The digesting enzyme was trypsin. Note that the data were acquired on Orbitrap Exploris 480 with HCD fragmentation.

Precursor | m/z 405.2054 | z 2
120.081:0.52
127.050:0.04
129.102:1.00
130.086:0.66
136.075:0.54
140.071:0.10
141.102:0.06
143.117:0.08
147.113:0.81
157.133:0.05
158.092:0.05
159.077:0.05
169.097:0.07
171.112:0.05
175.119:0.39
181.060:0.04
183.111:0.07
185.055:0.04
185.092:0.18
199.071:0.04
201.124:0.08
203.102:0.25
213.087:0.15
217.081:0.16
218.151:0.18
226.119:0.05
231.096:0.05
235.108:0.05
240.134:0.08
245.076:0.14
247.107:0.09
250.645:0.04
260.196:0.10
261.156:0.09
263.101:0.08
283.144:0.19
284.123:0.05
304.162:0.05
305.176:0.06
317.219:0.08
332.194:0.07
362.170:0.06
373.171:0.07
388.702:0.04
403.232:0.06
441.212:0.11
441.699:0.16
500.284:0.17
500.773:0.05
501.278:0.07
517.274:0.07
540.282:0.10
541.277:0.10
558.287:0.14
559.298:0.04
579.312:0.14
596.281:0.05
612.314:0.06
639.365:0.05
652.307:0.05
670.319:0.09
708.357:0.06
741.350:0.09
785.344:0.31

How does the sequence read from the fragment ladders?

At charge 2+, a precursor m/z of 405.2054 gives a neutral mass of 808.396 Da.

y ions in order from the C-terminus, measured from water plus a proton (19.018):
y1 147.113: +128.095 = K
y2 218.151: +71.038 = A
y3 317.219: +99.068 = V
y5 579.312: +262.093 = maybe D + F, or M + M; order not shown
y6 708.357: +129.045 = E
Beyond the last y ion, up to the whole peptide (MH+): 101.05 = T

These steps get as far as TE[262.093]VAK, leaving the gaps open.

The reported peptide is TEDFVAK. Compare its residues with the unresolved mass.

262.093 = DF (calculated 262.095)
Its calculated mass is 808.397 Da, and the precursor gives 808.396.

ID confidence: good
Peak identities: imm(F) = 120.081, y1-H2O = 129.102, y1-NH3 = 130.086, y1 = 147.113, y2-NH3 = 201.124, a2 = 203.102, b2-H2O = 213.087, y2 = 218.151, b2 = 231.096, y3 = 317.219, DFV internal = 362.170, y5 = 579.312, y6 = 708.357